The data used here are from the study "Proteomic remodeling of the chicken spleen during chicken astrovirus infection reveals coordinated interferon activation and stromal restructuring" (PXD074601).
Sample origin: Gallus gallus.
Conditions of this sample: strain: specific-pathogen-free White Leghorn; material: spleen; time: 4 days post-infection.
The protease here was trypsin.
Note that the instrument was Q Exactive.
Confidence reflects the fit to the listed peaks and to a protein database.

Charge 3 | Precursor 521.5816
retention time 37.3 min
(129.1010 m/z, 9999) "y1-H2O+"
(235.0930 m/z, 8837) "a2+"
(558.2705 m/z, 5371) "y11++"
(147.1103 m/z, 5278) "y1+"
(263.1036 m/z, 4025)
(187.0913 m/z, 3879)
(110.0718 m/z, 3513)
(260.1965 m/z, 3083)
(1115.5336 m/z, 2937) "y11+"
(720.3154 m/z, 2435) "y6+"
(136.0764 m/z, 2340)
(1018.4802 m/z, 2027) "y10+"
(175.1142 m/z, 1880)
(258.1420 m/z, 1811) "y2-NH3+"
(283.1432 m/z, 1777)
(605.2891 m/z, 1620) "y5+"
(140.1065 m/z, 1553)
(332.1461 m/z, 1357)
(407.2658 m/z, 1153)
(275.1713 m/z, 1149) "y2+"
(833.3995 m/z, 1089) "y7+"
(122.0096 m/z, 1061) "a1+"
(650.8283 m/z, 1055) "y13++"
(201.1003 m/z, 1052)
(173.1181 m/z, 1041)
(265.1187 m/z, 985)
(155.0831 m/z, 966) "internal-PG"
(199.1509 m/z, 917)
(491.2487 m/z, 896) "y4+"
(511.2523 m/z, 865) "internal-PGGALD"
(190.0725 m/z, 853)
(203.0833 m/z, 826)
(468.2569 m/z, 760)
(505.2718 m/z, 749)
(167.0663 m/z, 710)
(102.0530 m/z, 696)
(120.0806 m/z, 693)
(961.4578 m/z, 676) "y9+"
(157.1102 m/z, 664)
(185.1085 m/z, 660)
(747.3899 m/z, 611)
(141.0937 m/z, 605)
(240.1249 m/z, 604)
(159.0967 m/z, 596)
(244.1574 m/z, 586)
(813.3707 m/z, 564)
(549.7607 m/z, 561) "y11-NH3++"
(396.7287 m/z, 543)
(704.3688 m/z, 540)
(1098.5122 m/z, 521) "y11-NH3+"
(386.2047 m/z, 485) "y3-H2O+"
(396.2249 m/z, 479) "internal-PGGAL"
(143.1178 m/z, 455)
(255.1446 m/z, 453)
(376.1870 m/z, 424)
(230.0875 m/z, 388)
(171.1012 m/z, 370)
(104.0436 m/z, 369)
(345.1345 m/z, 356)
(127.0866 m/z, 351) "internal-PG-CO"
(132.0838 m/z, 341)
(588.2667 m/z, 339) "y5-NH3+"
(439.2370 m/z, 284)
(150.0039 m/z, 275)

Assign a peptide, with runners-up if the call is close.
- C(+45.99)IGKPGGALDNSEQK [0.99]

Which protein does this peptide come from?
Mitochondrial import inner membrane translocase subunit (TIMM13, R4GGQ4), residues 56 to 70.

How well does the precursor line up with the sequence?
The deviation from the calculated m/z of 521.5816 is +0.1 ppm.

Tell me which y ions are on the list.
y1, y2, y4, y5, y6, y7, y9, y10, y11 and y13.

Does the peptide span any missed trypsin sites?
None were missed.